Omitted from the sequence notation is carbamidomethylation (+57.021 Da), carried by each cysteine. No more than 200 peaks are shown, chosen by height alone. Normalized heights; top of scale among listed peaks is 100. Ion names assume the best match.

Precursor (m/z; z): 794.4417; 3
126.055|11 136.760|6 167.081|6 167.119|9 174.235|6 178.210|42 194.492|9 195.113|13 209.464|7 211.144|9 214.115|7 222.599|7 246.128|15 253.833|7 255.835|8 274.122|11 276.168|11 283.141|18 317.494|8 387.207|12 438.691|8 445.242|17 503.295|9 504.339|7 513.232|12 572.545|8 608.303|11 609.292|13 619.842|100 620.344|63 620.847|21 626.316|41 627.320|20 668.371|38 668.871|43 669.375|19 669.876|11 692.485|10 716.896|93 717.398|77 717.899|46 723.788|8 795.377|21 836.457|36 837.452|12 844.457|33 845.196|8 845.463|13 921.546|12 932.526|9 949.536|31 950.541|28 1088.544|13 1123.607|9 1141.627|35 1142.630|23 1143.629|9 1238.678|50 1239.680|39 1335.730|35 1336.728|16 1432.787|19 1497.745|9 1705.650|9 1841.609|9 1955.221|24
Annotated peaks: 276.168 = y2; 844.457 = y8; 1141.627 = y11; 1238.678 = y12; 619.842 = y12 2+; 1335.730 = y13; 668.371 = y13 2+; 1432.787 = y14; 716.896 = y14 2+; 283.141 = b3; 513.232 = b5; 626.316 = b6; 836.457 = b8; 949.536 = b9; 1123.607 = y11-H2O; 608.303 = b6-H2O; 609.292 = b6-NH3; 921.546 = a9; 167.119 = PP-CO internal; 195.113 = PP internal; 211.144 = LP internal; 620.344 = y12 2+ 13C; 620.847 = y12 2+ 13C2; 627.320 = b6 13C; 668.871 = y13 2+ 13C; 669.375 = y13 2+ 13C2; 669.876 = y13 2+ 13C3; 717.398 = y14 2+ 13C; 717.899 = y14 2+ 13C2; 837.452 = b8 13C; 845.463 = y8 13C; 950.541 = b9 13C; 1142.630 = y11 13C; 1143.629 = y11 13C2; 1239.680 = y12 13C; 1336.728 = y13 13C
Call: PNATELPLLPPPPSLPTIGAETR
Est. probability: 0.90
Calculated mass: 2380.3002 Da
Bonds covered: 10 of 22
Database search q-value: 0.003
Protein match: Histone-lysine N-methyltransferase SETD5 (SETD5, Q9C0A6)
Location: 418-440

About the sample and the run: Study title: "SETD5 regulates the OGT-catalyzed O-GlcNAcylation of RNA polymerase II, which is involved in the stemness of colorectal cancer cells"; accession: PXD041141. Material from Homo sapiens was analysed. The sample: material: cells; genotype: overexpression of Flag-tagged SETD5 and OGT; treatment: Thiamet-G (OGA inhibitor); extract: anti-FLAG immunoprecipitation, SETD5 gel band in-gel tryptic digest. Digested with trypsin. Acquisition: HCD on Orbitrap Fusion Lumos.